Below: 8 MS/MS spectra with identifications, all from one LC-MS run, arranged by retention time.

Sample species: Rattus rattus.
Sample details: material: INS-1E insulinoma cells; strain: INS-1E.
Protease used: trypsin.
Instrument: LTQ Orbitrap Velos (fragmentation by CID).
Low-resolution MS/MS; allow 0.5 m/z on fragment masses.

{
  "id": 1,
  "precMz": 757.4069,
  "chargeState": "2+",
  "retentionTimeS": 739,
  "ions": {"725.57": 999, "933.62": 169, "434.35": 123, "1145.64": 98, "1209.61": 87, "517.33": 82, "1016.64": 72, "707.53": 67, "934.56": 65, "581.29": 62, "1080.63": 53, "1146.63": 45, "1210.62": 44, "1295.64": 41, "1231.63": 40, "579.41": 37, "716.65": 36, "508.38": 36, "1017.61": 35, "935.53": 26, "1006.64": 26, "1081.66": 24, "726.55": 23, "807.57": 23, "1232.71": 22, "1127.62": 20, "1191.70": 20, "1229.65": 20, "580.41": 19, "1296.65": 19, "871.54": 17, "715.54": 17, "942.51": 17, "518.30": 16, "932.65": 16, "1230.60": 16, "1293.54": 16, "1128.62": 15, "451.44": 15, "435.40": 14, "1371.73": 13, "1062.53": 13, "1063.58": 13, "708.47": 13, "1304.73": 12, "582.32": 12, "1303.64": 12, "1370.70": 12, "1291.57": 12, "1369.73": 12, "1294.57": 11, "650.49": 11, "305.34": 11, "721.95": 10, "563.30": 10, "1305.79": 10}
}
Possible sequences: {"(itraq8)-EM(ox)PEGAAGK(itraq8)": "very strong"}
Precursor error: -5.0 ppm
Protein: Very long chain fatty acid elongase 2 (Elovl2, D4A612)
Precursor neutral mass: 1512.799 Da
Fragment assignments: 451.44 = y1; 508.38 = y2; 579.41 = y3; 707.53 = y5; 933.62 = y7; 1080.63 = y8; 434.35 = b1; 581.29 = b2; 807.57 = b4; 935.53 = b6; 1006.64 = b7; 435.40 = b1 iso1; 582.32 = b2 iso1; 708.47 = y5 iso1; 934.56 = y7 iso1; 1081.66 = y8 iso1

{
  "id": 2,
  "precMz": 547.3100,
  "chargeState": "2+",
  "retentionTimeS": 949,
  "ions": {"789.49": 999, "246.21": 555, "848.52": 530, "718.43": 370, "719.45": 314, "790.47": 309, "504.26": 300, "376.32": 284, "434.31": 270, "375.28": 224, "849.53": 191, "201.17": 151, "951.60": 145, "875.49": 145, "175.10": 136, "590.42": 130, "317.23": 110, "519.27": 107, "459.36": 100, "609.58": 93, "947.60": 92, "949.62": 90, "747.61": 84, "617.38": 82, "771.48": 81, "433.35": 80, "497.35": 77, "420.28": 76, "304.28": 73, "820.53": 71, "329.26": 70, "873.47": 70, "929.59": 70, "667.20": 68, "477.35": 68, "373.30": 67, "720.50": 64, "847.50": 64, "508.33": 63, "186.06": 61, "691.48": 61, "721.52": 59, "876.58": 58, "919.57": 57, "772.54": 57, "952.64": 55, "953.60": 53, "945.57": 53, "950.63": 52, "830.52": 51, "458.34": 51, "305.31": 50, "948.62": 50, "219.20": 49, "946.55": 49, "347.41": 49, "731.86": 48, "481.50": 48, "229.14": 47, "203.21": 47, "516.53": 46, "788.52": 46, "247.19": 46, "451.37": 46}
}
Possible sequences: {"(itraq8)-ATLEEAR": "very strong"}
Precursor error: -2.5 ppm
Protein: Aminopeptidase (Npepps, F1M9V7)
Precursor neutral mass: 1092.605 Da
Fragment assignments: 175.10 = y1; 246.21 = y2; 375.28 = y3; 504.26 = y4; 617.38 = y5; 718.43 = y6; 376.32 = b1; 477.35 = b2; 590.42 = b3; 848.52 = b5; 919.57 = b6; 229.14 = y2-NH3; 459.36 = b2-H2O; 830.52 = b5-H2O; 691.48 = a4; 820.53 = a5; 849.53 = b5 iso1

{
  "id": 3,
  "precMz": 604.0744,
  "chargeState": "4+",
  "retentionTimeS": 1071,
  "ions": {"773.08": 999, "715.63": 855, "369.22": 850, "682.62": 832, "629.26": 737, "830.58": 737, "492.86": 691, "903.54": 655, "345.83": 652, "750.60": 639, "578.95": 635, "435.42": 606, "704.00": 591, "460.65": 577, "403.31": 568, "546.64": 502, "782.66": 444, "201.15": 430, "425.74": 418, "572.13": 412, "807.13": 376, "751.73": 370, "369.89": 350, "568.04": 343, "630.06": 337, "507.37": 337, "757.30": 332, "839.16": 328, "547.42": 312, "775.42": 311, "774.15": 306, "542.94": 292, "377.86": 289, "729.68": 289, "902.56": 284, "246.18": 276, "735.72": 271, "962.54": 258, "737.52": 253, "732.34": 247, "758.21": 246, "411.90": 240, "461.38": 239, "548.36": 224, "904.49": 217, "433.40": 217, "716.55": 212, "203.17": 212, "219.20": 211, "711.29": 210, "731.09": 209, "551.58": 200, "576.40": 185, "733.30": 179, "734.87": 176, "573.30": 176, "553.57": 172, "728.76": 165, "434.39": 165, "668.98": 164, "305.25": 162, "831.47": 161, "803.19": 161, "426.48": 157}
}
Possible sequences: {"(itraq8)-K(itraq8)IYEDGDDDM(ox)K(itraq8)R": "very strong"}
Precursor error: -1.6 ppm
Protein: Calcyclin-binding protein (Cacybp, Q6AYK6)
Precursor neutral mass: 2412.268 Da
Fragment assignments: 377.86 = y3²⁺; 435.42 = y4²⁺; 578.95 = y7²⁺; 782.66 = y10²⁺; 839.16 = y11²⁺; 737.52 = b1; 369.22 = b1²⁺; 507.37 = b3²⁺; 572.13 = b4²⁺; 715.63 = b7²⁺; 773.08 = b8²⁺; 830.58 = b9²⁺

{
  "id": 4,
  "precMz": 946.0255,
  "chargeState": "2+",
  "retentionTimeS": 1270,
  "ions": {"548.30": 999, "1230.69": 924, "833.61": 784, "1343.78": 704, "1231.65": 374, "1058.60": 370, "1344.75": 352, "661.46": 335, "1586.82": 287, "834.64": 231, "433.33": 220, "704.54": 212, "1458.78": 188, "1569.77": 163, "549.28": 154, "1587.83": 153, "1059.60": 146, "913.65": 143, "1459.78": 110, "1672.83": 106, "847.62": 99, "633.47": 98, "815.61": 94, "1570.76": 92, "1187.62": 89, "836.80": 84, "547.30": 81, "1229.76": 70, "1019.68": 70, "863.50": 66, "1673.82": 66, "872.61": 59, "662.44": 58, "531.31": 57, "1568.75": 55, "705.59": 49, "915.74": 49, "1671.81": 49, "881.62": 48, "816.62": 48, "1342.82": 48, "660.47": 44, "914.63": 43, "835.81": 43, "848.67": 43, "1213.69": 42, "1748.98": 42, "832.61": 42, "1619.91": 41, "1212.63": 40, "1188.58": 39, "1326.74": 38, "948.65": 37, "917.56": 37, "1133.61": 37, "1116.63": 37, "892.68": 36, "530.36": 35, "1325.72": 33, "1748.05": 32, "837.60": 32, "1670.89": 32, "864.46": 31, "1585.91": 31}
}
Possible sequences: {"(itraq8)-QDLPNADEK(itraq8)PR": "very strong"}
Precursor error: -3.0 ppm
Protein: Heat shock protein 105 kDa (Hsph1, Q66HA8)
Precursor neutral mass: 1890.036 Da
Fragment assignments: 704.54 = y3; 833.61 = y4; 948.65 = y5; 1019.68 = y6; 1133.61 = y7; 1230.69 = y8; 1343.78 = y9; 1458.78 = y10; 433.33 = b1; 548.30 = b2; 661.46 = b3; 872.61 = b5; 1058.60 = b7; 1187.62 = b8; 1619.91 = b9; 815.61 = y4-H2O; 1116.63 = y7-NH3; 1212.63 = y8-H2O; 1213.69 = y8-NH3; 1325.72 = y9-H2O; 1326.74 = y9-NH3; 530.36 = b2-H2O; 531.31 = b2-NH3; 633.47 = a3; 549.28 = b2 iso1; 662.44 = b3 iso1; 705.59 = y3 iso1; 834.64 = y4 iso1; 1059.60 = b7 iso1; 1188.58 = b8 iso1; 1231.65 = y8 iso1; 1344.75 = y9 iso1; 1459.78 = y10 iso1

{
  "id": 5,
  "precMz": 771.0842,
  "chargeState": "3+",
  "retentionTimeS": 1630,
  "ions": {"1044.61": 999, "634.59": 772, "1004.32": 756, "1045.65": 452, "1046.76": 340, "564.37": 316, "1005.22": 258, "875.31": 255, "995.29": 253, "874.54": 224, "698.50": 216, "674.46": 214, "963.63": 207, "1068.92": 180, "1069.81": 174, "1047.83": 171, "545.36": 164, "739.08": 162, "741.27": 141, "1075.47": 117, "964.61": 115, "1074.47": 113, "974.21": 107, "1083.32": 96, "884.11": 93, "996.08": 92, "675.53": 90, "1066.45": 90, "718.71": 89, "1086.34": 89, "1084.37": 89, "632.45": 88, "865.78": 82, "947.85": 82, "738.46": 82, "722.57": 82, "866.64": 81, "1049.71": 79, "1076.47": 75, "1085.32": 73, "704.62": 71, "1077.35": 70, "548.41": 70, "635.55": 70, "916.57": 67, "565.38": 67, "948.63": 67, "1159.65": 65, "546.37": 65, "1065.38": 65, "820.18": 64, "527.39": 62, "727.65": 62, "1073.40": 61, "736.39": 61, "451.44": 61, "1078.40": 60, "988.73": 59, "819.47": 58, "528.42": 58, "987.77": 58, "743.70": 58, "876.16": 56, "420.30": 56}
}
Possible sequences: {"(itraq8)-GSDRK(itraq8)DGALEEQIER": "very strong"}
Precursor error: -3.5 ppm
Protein: Nuclear cap-binding protein subunit 1 (Ncbp1, Q56A27)
Precursor neutral mass: 2310.231 Da
Fragment assignments: 545.36 = y4; 674.46 = y5; 916.57 = y7; 1044.61 = y9; 1159.65 = y10; 874.54 = y12²⁺; 564.37 = b3; 634.59 = b6²⁺; 698.50 = b8²⁺; 819.47 = b10²⁺; 884.11 = b11²⁺; 1004.32 = b13²⁺; 527.39 = y4-H2O; 565.38 = b3 iso1; 675.53 = y5 iso1; 1045.65 = y9 iso1

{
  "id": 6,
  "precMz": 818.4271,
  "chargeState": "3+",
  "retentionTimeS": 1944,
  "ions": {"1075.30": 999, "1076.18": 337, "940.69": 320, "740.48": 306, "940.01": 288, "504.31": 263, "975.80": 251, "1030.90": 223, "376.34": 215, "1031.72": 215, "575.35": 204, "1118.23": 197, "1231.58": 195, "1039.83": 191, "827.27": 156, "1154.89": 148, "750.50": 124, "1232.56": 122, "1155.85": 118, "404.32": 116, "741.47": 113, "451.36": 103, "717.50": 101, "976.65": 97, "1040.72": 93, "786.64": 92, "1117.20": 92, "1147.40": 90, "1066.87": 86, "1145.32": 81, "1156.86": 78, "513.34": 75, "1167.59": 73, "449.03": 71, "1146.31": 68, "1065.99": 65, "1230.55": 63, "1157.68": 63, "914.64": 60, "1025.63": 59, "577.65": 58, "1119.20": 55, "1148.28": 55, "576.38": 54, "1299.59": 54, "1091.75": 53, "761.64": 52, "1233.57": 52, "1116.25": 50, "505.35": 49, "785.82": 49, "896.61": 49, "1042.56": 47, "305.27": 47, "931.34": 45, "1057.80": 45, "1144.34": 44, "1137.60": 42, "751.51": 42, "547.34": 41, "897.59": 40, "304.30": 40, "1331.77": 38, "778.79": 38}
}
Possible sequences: {"(itraq8)-AQAPELQQEEERPGAVGSPR": "very strong"}
Precursor error: -0.8 ppm
Protein: IQ motif and SEC7 domain-containing protein 3 (Iqsec3, Q76M68)
Precursor neutral mass: 2452.259 Da
Fragment assignments: 740.48 = y8; 513.34 = y10²⁺; 1154.89 = y11; 827.27 = y15²⁺; 940.01 = y17²⁺; 975.80 = y18²⁺; 376.34 = b1; 504.31 = b2; 575.35 = b3; 914.64 = b6; 1042.56 = b7; 1299.59 = b9; 1091.75 = b18²⁺; 1137.60 = y11-NH3; 547.34 = a3; 1039.83 = y19²⁺ or b17-NH3²⁺; 505.35 = b2 iso1; 576.38 = b3 iso1; 741.47 = y8 iso1; 1155.85 = y11 iso1

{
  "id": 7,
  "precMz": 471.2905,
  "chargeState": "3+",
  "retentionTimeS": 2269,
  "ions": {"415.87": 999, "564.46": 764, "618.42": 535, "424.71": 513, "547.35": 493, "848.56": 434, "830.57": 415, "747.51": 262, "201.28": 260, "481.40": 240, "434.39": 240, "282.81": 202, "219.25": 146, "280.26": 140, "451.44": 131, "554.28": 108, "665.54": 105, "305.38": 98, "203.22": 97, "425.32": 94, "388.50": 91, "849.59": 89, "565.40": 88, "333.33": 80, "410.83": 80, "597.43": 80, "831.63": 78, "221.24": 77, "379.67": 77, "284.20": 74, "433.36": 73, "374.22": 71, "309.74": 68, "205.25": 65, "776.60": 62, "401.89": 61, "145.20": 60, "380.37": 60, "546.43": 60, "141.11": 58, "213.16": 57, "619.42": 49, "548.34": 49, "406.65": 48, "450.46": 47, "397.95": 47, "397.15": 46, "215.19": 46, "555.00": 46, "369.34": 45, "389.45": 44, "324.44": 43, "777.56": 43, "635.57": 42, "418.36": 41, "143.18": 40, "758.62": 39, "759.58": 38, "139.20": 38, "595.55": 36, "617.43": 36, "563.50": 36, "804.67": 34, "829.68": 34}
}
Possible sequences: {"(itraq8)-ELAETIK(itraq8)": "very strong"}
Precursor error: -3.3 ppm
Protein: DNA mismatch repair protein (Msh6, D4A0U9)
Precursor neutral mass: 1410.850 Da
Fragment assignments: 451.44 = y1; 564.46 = y2; 282.81 = y2²⁺; 665.54 = y3; 333.33 = y3²⁺; 397.95 = y4²⁺; 547.35 = b2; 618.42 = b3; 747.51 = b4; 848.56 = b5; 424.71 = b5²⁺; 546.43 = y2-H2O; 776.60 = y4-H2O; 830.57 = b5-H2O; 415.87 = b5-H2O²⁺; 434.39 = b1 or y1-NH3; 548.34 = b2 iso1; 565.40 = y2 iso1; 619.42 = b3 iso1; 831.63 = b5-H2O iso1; 849.59 = b5 iso1

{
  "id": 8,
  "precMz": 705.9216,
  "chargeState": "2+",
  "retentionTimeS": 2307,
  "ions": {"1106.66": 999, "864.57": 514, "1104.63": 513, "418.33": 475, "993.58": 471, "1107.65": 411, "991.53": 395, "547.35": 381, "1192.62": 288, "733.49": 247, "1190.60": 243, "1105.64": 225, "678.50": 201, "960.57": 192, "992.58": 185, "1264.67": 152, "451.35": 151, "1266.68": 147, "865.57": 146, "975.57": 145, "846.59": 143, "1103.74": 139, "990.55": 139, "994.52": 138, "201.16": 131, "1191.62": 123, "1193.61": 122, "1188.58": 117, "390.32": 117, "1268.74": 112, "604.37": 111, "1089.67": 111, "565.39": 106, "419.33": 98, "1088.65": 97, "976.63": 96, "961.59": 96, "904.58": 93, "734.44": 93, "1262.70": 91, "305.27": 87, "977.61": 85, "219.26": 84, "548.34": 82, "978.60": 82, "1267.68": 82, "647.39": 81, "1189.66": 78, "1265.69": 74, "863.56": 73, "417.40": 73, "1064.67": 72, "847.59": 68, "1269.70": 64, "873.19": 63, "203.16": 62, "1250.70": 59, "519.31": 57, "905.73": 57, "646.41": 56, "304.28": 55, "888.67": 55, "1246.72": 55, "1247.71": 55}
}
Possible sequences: {"(itraq8)-LEGELNK(itraq8)": "very strong"}
Precursor error: -3.8 ppm
Precursor neutral mass: 1409.829 Da
Fragment assignments: 451.35 = y1; 565.39 = y2; 678.50 = y3; 864.57 = y5; 993.58 = y6; 418.33 = b1; 547.35 = b2; 604.37 = b3; 733.49 = b4; 846.59 = b5; 960.57 = b6; 975.57 = y6-H2O; 390.32 = a1; 519.31 = a2; 419.33 = b1 iso1; 734.44 = b4 iso1; 865.57 = y5 iso1; 961.59 = b6 iso1; 976.63 = y6-H2O iso1; 994.52 = y6 iso1